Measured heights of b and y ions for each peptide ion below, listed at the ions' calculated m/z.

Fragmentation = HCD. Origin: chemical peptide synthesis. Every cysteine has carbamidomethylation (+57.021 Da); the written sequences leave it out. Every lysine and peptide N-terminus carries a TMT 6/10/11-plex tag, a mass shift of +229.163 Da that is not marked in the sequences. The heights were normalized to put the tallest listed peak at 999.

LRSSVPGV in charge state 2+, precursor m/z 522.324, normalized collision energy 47
118.086 100 y1
175.108 170 y2
272.160 999 y3
337.213 490 b4++
386.748 90 b5++
435.274 40 b6++
463.785 30 b7++
499.355 50 b2
586.387 140 b3
673.419 779 b4
772.488 120 b5

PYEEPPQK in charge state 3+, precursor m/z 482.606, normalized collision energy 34
301.197 340 y3++
349.724 999 y4++
376.276 130 y1
490.286 220 b2
504.334 100 y2
601.387 400 y3
619.329 100 b3
698.440 250 y4
748.371 250 b4

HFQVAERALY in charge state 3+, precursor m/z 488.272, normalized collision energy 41
182.081 70 y1
184.118 90 b1++
257.652 20 b2++
321.682 110 b3++
367.229 999 b1
371.216 10 b4++
514.298 350 b2
522.303 90 y4
549.306 60 b7++
641.367 10 b9++
642.356 140 b3
651.346 100 y5
722.383 420 y6
741.424 20 b4
812.462 20 b5
821.452 230 y7
941.504 20 b6
949.510 30 y8

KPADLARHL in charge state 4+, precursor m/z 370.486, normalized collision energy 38
132.102 70 y1
248.653 20 y4++
269.161 130 y2
294.218 579 b1++
305.195 40 y5++
342.744 30 b2++
378.263 210 b3++
404.261 120 b7+++
425.262 90 y3
435.776 999 b4++
492.318 90 b5++
496.299 310 y4
527.837 80 b6++
587.428 50 b1
605.887 30 b7++
609.383 70 y5
724.410 40 y6
795.447 30 y7
870.545 20 b4